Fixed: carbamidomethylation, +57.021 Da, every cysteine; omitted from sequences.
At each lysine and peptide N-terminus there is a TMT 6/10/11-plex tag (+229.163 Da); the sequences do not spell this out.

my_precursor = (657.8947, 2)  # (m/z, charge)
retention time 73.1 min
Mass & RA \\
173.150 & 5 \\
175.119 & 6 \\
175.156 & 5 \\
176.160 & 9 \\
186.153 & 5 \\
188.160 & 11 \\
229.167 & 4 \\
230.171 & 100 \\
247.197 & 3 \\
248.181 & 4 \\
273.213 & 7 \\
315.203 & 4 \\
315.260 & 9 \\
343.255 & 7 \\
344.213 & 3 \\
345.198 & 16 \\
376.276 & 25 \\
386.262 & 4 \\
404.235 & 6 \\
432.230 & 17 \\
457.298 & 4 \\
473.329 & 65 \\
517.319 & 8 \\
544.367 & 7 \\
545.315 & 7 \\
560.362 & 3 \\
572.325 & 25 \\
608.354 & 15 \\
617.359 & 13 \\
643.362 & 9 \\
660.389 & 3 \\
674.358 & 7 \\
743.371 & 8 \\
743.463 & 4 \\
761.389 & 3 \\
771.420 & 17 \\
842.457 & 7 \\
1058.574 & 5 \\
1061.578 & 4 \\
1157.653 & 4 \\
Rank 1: LNDAQAPK (99%)
Calculated mass: 1313.7709 Da | Precursor neutral mass: 1313.775 Da | Order not fixed by the main ion series: none
Fragment ions:
intact tag	230.171
a1	315.260
b1	343.255
y1	376.276
b2	457.298
y2	473.329
y3	544.367
b3	572.325
b4	643.362
y5	743.463
b5	771.420
b6	842.457

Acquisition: The sample under study is from Mus musculus. Sample details: material: cultured cortical neurons; time: 14-15 days in vitro; medium: Basal Medium Eagle with B-27, FBS, glucose, L-glutamine; extract: phosphopeptide enrichment; mixed conditions: control vector (channels 126-128C) and Slk knockdown shRNA (channels 129N-131). Digestion enzyme: trypsin. Peptides were fragmented with HCD and the spectra were recorded on Q Exactive.